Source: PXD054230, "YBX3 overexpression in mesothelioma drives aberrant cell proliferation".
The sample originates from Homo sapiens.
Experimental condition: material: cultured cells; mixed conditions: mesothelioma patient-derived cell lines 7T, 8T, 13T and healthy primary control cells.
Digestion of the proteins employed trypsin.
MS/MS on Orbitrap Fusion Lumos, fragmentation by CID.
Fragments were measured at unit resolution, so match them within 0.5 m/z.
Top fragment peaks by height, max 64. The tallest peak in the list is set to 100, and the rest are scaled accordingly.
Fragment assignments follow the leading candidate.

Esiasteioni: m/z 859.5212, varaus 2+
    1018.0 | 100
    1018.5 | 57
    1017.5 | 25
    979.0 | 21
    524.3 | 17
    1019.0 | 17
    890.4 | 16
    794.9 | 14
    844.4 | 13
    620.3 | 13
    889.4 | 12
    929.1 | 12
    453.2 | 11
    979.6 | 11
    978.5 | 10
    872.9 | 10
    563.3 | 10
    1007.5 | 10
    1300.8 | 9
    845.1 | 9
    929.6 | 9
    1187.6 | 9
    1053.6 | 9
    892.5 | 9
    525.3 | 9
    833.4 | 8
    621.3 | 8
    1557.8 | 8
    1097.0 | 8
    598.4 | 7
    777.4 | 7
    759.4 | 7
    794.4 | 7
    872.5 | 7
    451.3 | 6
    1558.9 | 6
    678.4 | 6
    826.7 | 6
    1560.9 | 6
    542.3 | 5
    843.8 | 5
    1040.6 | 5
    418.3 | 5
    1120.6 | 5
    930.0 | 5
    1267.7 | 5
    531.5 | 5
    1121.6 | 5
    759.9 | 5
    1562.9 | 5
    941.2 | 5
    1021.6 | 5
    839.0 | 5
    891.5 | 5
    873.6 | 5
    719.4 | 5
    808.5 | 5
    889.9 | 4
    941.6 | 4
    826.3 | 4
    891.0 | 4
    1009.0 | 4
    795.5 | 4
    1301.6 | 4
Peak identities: y1 +K(tmtpro) = 451.3; y2 +F = 598.4; y4 +EV = 826.7; y5 +D = 941.6; y6 +V = 1040.6; y7 +F = 1187.6; y8 +I = 1300.8; b1 +(tmtpro)-I = 418.3; b2 +I = 531.5; b3 +F = 678.4; b4 +V = 777.4; b5 +D = 892.5; b6 +E = 1021.6; b7 +V = 1120.6; b8 +F = 1267.7; y4-18 = 808.5; b4-18 = 759.4; y8 isotope = 1301.6
Suggested sequence: (tmtpro)-IIFVDEVFK(tmtpro) - probable
Molecular formula: C71[13C]14H134N12[15N]4O20
Calculated mass: 1717.0311 Da
Precursor error: -1.9 ppm
Intensity explained: 17%
Backbone bonds with an ion: 8 of 8
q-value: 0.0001
Source protein: E3 ubiquitin-protein ligase UHRF1 (UHRF1, Q96T88)
Protein positions: 271-279